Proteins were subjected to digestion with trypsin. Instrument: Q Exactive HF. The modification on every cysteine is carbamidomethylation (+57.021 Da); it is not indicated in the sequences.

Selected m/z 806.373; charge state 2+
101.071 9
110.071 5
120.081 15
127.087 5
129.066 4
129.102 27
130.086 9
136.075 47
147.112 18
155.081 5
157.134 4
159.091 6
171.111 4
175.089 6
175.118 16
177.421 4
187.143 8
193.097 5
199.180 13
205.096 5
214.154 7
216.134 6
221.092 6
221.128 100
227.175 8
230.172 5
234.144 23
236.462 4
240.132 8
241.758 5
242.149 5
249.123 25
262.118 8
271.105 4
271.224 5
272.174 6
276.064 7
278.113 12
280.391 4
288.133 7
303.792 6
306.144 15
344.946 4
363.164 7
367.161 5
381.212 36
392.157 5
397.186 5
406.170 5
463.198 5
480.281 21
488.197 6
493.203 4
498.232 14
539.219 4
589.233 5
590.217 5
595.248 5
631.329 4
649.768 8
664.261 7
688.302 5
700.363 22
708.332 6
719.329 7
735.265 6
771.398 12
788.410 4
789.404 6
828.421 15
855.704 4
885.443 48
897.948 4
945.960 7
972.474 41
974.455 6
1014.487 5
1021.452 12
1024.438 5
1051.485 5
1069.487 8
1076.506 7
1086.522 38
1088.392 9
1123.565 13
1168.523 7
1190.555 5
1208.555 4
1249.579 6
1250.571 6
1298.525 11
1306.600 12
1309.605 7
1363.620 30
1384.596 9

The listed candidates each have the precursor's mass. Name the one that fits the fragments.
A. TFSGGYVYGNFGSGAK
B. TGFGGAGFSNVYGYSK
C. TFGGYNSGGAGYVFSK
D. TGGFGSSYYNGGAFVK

Final answer: C, TFGGYNSGGAGYVFSK. The number of matched b and y ions is 4 for A, 6 for B, 16 for C and 3 for D.

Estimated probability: 99%
Peak identities: int GA-CO (101.071); immonium F (120.081); int GA (129.066); y1-H2O (129.102); y1-NH3 (130.086); immonium Y (136.075); y1 (147.112); int GY-CO (193.097); int FG (205.096); y2-H2O (216.134); int GY (221.092); a2 (221.128); y2 (234.144); b2 (249.123); int FGG (262.118); int YN (278.113); b3-H2O (288.133); b3 (306.144); b4 (363.164); y3 (381.212); int GGYN (392.157); y4 (480.281); y6 (700.363); y7 (771.398); y8 (828.421); y9 (885.443); y10 (972.474); y11-NH3 (1069.487); y11 (1086.522); y12 (1249.579); y13 (1306.600); y14 (1363.620)